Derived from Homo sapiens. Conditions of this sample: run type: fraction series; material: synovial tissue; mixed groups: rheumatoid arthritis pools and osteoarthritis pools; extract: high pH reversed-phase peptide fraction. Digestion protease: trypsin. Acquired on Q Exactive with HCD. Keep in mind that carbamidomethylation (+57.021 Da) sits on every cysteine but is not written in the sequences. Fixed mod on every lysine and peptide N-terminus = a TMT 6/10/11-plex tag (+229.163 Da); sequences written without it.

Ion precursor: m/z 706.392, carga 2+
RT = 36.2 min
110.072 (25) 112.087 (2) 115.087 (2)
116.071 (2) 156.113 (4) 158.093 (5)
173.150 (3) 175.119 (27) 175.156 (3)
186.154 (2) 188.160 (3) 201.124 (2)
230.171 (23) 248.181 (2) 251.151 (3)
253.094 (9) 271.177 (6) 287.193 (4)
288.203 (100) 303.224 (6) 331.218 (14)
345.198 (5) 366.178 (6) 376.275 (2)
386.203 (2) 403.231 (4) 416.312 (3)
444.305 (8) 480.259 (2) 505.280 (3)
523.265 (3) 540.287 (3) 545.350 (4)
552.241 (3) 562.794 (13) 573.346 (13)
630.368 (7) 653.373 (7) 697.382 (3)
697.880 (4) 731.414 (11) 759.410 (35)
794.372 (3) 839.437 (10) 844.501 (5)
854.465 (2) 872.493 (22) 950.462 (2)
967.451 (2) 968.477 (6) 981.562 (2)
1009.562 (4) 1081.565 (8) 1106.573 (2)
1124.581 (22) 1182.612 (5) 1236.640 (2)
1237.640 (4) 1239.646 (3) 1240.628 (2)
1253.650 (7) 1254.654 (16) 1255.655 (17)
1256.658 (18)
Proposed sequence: TLEGELHDLR (confident)
Chemical formula: C58[13C]4H103N16[15N]O20
Calculated mass: 1410.7670 Da
Explained intensity: 78%
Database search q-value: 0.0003
Order not shown by the fragments: none
Interpreted peaks: 110.072 (immonium H); 112.087 (immonium R-NH3); 158.093 (y1-NH3); 175.119 (y1); 230.171 (whole tag); 251.151 (int(LH)); 253.094 (int(HD)); 271.177 (y2-NH3); 288.203 (y2); 303.224 (a1); 331.218 (b1); 366.178 (int(LHD)); 386.203 (y3-NH3); 403.231 (y3); 416.312 (a2); 444.305 (b2); 505.280 (b7 2+); 523.265 (y4-NH3); 540.287 (y4); 545.350 (a3); 562.794 (b8 2+); 573.346 (b3); 630.368 (b4); 653.373 (y5); 697.382 (prec-H2O 2+); 697.880 (prec-NH3 2+); 731.414 (a5); 759.410 (b5); 839.437 (y7); 844.501 (a6); 872.493 (b6); 950.462 (y8-H2O); 968.477 (y8); 981.562 (a7); 1009.562 (b7); 1081.565 (y9); 1106.573 (b8-H2O); 1124.581 (b8)